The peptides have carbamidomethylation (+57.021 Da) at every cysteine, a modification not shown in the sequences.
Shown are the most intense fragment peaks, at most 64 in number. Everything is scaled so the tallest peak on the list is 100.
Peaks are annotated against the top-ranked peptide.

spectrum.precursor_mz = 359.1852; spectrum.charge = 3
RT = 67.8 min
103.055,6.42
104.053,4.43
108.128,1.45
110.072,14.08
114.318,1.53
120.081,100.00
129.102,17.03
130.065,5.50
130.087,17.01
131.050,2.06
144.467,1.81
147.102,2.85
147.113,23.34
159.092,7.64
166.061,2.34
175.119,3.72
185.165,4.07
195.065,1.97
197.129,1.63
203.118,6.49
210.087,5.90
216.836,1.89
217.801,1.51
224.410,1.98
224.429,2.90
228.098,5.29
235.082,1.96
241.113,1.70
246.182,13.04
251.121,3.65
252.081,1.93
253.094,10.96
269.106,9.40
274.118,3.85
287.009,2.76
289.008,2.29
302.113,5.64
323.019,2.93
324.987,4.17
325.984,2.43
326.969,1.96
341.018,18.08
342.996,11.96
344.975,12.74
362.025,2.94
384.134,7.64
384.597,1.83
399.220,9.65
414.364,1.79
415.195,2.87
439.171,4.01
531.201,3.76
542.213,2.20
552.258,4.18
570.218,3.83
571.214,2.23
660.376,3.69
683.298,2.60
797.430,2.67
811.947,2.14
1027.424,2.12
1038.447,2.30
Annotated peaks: 104.053 Imm-M, 110.072 Imm-H, 120.081 Imm-F, 129.102 y_1-H2O+, 130.087 y_1-NH3+, 147.113 y_1+, 159.092 Imm-W, 241.113 int(MH-CO), 246.182 y_2+, 251.121 a_2+, 253.094 int(HD), 269.106 int(MH), 274.118 int(DW-CO), 302.113 int(DW), 384.134 int(MHD), 399.220 y_6++, 415.195 int(DWI), 439.171 int(HDW), 531.201 b_4+, 552.258 int(HDWI), 660.376 y_5+, 797.430 y_6+
What it could be:
1. FMHDWIVK (confidence 98%)
Modified residues: none
Formula: C52H74N12O11S
Precursor error: +1.6 ppm
Explained intensity: 65%
Backbone bonds with an ion: 5 of 7
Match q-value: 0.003
Protein match: Uncharacterized protein (CHLRE_17g700200v5, A0A2K3CNV7)
Species: Chlamydomonas reinhardtii
Measured neutral mass: 1074.534 Da

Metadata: In terms of species, the sample is from Chlamydomonas reinhardtii. Cilia isolated by pH shock deciliation and sucrose gradient; RIPA lysis, acetone precipitation, reduction/alkylation, trypsin digestion in SDC; nano-LC C18 (EASY-nLC1200) on Q Exactive HF-X, DDA top 20 HCD; label-free quantification. Experimental condition: strain: 21gr (CC-1690, mt+); genotype: wild type; material: cilia. The digest was prepared with trypsin. Fragmentation technique: HCD.